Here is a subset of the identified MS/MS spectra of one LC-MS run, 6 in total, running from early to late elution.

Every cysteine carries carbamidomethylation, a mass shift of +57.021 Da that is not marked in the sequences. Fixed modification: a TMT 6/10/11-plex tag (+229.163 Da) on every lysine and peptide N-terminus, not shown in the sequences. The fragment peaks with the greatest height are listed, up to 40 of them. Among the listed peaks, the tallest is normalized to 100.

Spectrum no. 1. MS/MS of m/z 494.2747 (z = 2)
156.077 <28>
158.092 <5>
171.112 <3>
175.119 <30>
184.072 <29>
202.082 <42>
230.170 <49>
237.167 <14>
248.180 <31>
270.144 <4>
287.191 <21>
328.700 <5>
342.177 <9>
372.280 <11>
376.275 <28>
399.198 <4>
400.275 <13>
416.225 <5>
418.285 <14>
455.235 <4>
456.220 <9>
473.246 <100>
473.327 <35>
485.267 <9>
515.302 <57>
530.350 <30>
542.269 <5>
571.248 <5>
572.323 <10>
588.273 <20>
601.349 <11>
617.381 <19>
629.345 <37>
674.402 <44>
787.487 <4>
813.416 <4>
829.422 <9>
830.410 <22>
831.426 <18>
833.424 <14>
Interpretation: GIN[Deamidated]GGPSR
Confidence in the match: very high
Share of listed intensity explained: 50%
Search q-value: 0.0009
Assigned peaks: 175.119 = y1; 416.225 = y4; 473.246 = y5; 588.273 = y6; 287.191 = b1; 400.275 = b2; 515.302 = b3; 572.323 = b4; 629.345 = b5; 158.092 = y1-17; 342.177 = y3-17; 399.198 = y4-17; 455.235 = y5-18; 456.220 = y5-17; 571.248 = y6-17; 372.280 = a2; 601.349 = a5; 485.267 = prec-18^2; 230.170 = whole tag

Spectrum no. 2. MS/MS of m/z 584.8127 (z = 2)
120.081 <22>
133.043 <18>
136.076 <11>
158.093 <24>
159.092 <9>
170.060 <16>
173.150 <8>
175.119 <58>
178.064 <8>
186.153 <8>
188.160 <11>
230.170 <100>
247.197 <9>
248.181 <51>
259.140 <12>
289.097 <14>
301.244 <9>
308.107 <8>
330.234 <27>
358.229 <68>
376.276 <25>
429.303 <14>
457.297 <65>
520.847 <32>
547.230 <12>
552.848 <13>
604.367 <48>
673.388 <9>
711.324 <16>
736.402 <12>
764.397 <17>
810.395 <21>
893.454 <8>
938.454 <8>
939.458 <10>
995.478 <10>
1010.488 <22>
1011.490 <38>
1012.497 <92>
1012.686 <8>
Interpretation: QVFCQTR with an M+1 precursor
Confidence in the match: very high
Share of listed intensity explained: 57%
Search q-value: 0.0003
Assigned peaks: 175.119 = y1; 711.324 = y5; 810.395 = y6; 358.229 = b1; 457.297 = b2; 604.367 = b3; 764.397 = b4; 158.093 = y1-17; 259.140 = y2-17; 547.230 = y4-17; 330.234 = a1; 429.303 = a2; 736.402 = a4; 289.097 = int. CQ; 308.107 = int. FC; 120.081 = imm F; 133.043 = imm C(cam); 230.170 = whole tag

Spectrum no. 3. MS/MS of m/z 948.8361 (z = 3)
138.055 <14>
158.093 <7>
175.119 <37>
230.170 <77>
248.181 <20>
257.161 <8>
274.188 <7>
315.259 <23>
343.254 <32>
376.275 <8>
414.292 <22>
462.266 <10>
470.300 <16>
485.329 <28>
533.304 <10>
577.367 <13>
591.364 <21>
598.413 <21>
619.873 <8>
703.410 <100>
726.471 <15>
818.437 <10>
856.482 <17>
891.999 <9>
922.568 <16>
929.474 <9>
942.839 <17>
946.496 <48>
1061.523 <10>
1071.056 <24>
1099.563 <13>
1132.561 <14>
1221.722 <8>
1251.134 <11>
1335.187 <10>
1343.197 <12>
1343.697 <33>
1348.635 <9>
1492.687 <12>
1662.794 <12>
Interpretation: LAALQGRLEGLGSSEADQDGLASTVR with an M+1 precursor
Confidence in the match: very high
Share of listed intensity explained: 86%
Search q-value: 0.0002
Assigned peaks: 175.119 = y1; 274.188 = y2; 462.266 = y4; 533.304 = y5; 703.410 = y7; 818.437 = y8; 946.496 = y9; 1061.523 = y10; 1132.561 = y11; 1348.635 = y13; 1492.687 = y15; 1662.794 = y17; 1251.134 = y25^2; 343.254 = b1; 414.292 = b2; 485.329 = b3; 598.413 = b4; 726.471 = b5; 470.300 = b7^2; 591.364 = b9^2; 619.873 = b10^2; 856.482 = b15^2; 891.999 = b16^2; 1071.056 = b19^2; 1099.563 = b20^2; 158.093 = y1-17; 257.161 = y2-17; 929.474 = y9-17; 922.568 = b7-17; 1221.722 = b10-17; 315.259 = a1; 942.839 = prec-17^3; 230.170 = whole tag

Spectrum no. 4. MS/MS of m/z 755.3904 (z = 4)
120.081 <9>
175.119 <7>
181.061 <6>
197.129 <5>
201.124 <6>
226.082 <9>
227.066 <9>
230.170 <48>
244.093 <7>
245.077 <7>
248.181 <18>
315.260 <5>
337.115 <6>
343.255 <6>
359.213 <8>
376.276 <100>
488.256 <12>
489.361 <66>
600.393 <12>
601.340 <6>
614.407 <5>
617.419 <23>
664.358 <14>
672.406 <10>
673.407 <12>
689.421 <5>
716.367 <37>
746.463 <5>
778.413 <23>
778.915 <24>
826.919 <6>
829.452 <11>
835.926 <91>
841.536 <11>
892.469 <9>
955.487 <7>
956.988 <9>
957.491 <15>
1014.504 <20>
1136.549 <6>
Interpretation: EEIDLLNRDLDDIEDENEQLK with an M+2 precursor
Confidence in the match: high
Share of listed intensity explained: 82%
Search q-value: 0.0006
Assigned peaks: 376.276 = y1; 489.361 = y2; 617.419 = y3; 746.463 = y4; 359.213 = b1; 488.256 = b2; 601.340 = b3; 716.367 = b4; 829.452 = b5; 664.358 = b9^2; 778.413 = b11^2; 835.926 = b12^2; 892.469 = b13^2; 956.988 = b14^2; 1014.504 = b15^2; 600.393 = y3-17; 826.919 = b12-18^2; 226.082 = int. EN-18; 227.066 = int. ED-18; 244.093 = int. EN; 245.077 = int. ED; 230.170 = whole tag; 778.915 = b11^2 iso1; 957.491 = b14^2 iso1

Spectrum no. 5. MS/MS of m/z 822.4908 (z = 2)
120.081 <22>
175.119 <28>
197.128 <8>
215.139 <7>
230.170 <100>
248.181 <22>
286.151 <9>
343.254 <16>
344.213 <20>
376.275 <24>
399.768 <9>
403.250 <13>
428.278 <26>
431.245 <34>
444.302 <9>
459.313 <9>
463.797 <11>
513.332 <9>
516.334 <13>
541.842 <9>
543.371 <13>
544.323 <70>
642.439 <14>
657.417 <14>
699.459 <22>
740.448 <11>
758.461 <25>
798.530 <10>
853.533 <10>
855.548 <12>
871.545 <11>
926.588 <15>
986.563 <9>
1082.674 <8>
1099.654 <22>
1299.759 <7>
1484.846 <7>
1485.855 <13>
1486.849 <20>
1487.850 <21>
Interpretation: NSLLTILDQLQR with an M+1 precursor
Confidence in the match: very high
Share of listed intensity explained: 56%
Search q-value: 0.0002
Assigned peaks: 175.119 = y1; 986.563 = y8; 1299.759 = y11; 344.213 = b1; 431.245 = b2; 544.323 = b3; 657.417 = b4; 758.461 = b5; 871.545 = b6; 1099.654 = b8; 286.151 = y2-17; 740.448 = b5-18; 853.533 = b6-18; 403.250 = a2; 516.334 = a3; 197.128 = int. LT-18; 215.139 = int. LT; 230.170 = whole tag

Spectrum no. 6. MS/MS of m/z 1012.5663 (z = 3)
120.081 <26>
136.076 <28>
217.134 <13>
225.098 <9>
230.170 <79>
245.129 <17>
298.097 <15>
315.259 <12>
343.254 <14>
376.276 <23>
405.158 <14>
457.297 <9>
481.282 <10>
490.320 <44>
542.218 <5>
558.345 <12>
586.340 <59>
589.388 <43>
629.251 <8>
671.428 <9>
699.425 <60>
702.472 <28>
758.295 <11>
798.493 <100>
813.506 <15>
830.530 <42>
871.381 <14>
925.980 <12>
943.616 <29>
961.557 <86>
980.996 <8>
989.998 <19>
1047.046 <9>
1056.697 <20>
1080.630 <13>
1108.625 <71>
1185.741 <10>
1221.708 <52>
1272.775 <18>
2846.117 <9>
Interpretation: INEIVYFLPFCHSELIQLVNK with an M+1 precursor
Confidence in the match: very high
Share of listed intensity explained: 95%
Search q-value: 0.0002
Assigned peaks: 376.276 = y1; 490.320 = y2; 589.388 = y3; 702.472 = y4; 830.530 = y5; 943.616 = y6; 1056.697 = y7; 1185.741 = y8; 1272.775 = y9; 343.254 = b1; 457.297 = b2; 586.340 = b3; 699.425 = b4; 798.493 = b5; 961.557 = b6; 1108.625 = b7; 1221.708 = b8; 989.998 = b14^2; 813.506 = y5-17; 980.996 = b14-18^2; 315.259 = a1; 558.345 = a3; 671.428 = a4; 1080.630 = a7; 217.134 = int. PF-28; 225.098 = int. HS; 245.129 = int. PF; 298.097 = int. CH; 405.158 = int. PFC; 542.218 = int. PFCH; 629.251 = int. PFCHS; 758.295 = int. PFCHSE; 120.081 = imm F; 136.076 = imm Y; 230.170 = whole tag

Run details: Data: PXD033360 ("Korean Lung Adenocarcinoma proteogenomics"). Taxonomy: Homo sapiens. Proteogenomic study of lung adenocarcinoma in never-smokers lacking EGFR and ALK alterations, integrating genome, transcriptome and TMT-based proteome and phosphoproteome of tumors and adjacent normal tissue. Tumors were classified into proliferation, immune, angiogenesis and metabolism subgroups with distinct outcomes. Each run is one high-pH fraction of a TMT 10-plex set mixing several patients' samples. Sample details: material: lung tissue; clinical group: never-smoker lung adenocarcinoma without EGFR or ALK alteration; extract: tryptic peptides, high-pH reversed-phase fraction, global proteome; fraction: 1. Proteins were digested with trypsin. Mass spectrometer Q Exactive, fragmentation HCD.